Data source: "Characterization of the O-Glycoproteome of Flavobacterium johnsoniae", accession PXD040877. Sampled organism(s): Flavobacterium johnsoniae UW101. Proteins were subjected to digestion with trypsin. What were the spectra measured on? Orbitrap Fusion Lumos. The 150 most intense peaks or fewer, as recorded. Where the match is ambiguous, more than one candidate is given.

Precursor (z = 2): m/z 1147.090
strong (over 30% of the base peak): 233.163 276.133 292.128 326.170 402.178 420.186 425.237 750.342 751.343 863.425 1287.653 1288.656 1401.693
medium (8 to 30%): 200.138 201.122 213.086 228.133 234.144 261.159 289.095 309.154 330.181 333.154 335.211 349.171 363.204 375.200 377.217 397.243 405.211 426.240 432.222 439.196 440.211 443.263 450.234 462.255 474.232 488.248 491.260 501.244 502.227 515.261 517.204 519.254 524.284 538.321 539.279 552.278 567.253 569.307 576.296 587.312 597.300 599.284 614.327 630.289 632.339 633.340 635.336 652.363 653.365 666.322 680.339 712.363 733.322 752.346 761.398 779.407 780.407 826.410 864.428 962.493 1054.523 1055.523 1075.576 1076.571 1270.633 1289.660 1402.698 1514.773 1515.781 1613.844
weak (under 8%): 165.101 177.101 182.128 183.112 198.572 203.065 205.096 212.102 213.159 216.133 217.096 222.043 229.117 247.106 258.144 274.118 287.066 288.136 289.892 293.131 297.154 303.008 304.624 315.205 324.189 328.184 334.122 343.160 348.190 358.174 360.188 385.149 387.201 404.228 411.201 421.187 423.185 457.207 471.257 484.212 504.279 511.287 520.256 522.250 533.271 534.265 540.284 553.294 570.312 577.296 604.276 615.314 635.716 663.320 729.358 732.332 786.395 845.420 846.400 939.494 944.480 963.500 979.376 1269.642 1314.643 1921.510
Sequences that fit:
- FISGFQVLNPDLVIC(+71.04)NLDSK [90%]
PTMs: propionamide on C15
Theoretical neutral mass: 2292.1824 Da
Intensity explained: 71%
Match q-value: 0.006
Species: Flavobacterium johnsoniae
Residues whose order the peaks leave open: F1-I2, P10-D11, S19-K20
Assignments: y2 +SK at 234.14 | y3 +D at 349.17 | y4 +L at 462.26 | y5 +N at 576.30 | y6 +C(+71.04) at 750.34 | y7 +I at 863.43 | y8 +V at 962.49 | y9 +L at 1075.58 | y11 +PD at 1287.65 | y12 +N at 1401.69 | y13 +L at 1514.77 | y14 +V at 1613.84 | b2 +FI at 261.16 | b3 +S at 348.19 | b4 +G at 405.21 | b5 +F at 552.28 | b6 +Q at 680.34 | b7 +V at 779.41 | y2-18 at 216.13 | y6-18 at 732.33 | y6-17 at 733.32 | y7-18 at 845.42 | y7-17 at 846.40 | y8-18 at 944.48 | y11-18 at 1269.64 | y11-17 at 1270.63 | b3-18 at 330.18 | b4-18 at 387.20 | b5-18 at 534.27 | b7-18 at 761.40 | a2 at 233.16 | a4 at 377.22 | a5 at 524.28 | int. GF-28 at 177.10 | int. IS-18 at 183.11 | int. QV-28 at 200.14 | int. IS at 201.12 | int. DS at 203.07 | int. GF at 205.10 | int. NP at 212.10 | int. PD at 213.09 | int. VL at 213.16 | int. QV at 228.13 | int. DL at 229.12 | int. ISG at 258.14 | int. SGF-18 at 274.12 | int. FQ at 276.13 | int. IC(+71.04) at 288.14 | int. C(+71.04)N at 289.10 | int. SGF at 292.13 | int. PDL at 326.17 | int. DLV at 328.18 | int. GFQ at 333.15 | int. NLD at 343.16 | int. FQV at 375.20 | int. IC(+71.04)N at 402.18 | int. SGFQ at 420.19 | int. PDLV at 425.24 | int. GFQV at 432.22 | int. LNPD at 440.21 | int. VIC(+71.04)N at 501.24 | int. IC(+71.04)NL at 515.26 | int. C(+71.04)NLD at 517.20 | int. PDLVI at 538.32 | int. PDLVIC(+71.04) at 712.36 | int. SGF 13C at 293.13 | int. SGFQ 13C at 421.19 | int. PDLV 13C at 426.24 | y5 13C at 577.30 | y6 13C at 751.34 | y6 13C2 at 752.35 | b7 13C at 780.41 | y7 13C at 864.43 | y8 13C at 963.50 | y9 13C at 1076.57 | y11 13C at 1288.66 | y11 13C2 at 1289.66 | y12 13C at 1402.70 | y13 13C at 1515.78